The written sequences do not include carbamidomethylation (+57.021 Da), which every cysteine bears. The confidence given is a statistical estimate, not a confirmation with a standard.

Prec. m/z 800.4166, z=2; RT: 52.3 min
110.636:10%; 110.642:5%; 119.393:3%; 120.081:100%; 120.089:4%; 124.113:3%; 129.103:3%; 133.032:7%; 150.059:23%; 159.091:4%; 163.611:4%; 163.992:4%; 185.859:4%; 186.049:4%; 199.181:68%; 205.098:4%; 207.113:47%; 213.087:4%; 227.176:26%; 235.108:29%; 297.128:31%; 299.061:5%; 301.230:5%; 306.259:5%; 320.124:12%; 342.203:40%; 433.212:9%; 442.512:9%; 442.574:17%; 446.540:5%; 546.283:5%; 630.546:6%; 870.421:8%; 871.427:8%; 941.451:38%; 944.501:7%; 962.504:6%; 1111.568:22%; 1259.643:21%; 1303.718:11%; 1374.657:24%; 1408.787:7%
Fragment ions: 120.081 [Imm-F], 150.059 [y1], 199.181 [a2], 205.098 [internal-FG], 207.113 [internal-SF-CO], 227.176 [b2], 235.108 [internal-SF], 297.128 [y2], 320.124 [internal-DFG], 342.203 [b3], 433.212 [internal-LDFG], 870.421 [y8], 871.427 [y8 isotope], 941.451 [y9], 1111.568 [y11], 1303.718 [b13]
Likeliest peptide: ILDFGLARTAGTSFM (prob. 99%)
Modified residues: none | Calculated mass: 1598.8127 Da | Error: +3.7 ppm

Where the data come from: This one is from Homo sapiens. Precursors were fragmented using HCD.